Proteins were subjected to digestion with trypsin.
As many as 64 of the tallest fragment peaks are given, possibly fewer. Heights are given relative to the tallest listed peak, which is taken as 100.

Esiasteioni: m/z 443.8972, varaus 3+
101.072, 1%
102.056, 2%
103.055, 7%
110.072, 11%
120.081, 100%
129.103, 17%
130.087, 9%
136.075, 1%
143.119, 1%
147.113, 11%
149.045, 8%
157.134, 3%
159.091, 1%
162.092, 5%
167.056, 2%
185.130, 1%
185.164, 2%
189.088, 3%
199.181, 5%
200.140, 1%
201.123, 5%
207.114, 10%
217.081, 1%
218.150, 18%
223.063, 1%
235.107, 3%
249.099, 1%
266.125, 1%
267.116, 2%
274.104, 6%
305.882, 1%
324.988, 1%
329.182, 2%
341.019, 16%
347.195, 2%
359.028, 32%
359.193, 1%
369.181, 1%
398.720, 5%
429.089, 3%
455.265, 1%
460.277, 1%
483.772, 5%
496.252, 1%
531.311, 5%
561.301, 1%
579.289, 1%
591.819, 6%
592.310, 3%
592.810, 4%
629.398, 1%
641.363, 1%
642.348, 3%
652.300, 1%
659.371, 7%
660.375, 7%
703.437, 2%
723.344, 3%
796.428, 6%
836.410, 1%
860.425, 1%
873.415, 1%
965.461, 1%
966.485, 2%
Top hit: FSEGLHQALEAK, probability 99%
Mods: none; Chemical formula: C59H92N16O19; Calculated monoisotopic mass: 1328.6725 Da; Precursor mass error: -2.0 ppm; Explained intensity: 67%; Bonds covered: 11 of 11; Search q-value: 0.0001; Source protein: Protein translocase subunit SecA (secA, O25475); Location: 338-349; Taxon: Helicobacter pylori; Measured neutral mass: 1328.670 Da
Peaks accounted for: immonium F (120.081); y2 (218.150); y1-H2O (129.103); y1 (147.113); immonium H (110.072); a2 (207.114); y1-NH3 (130.087); y6 (659.371); y11^2 (591.819); int. SEG (274.104); y7 (796.428); y9^2 (483.772); y7^2 (398.720); y2-NH3 (201.123); y5 (531.311); y6-NH3 (642.348); int. SE-CO (189.088); b2 (235.107); int. AL-CO (157.134); immonium E (102.056); b9-NH3 (966.485); y3-H2O (329.182); y3 (347.195); y2-H2O (200.140); immonium Q (101.072); int. HQ (266.125); y6-H2O (641.363); int. SE (217.081); y4 (460.277); y8^2 (455.265); int. AL (185.130)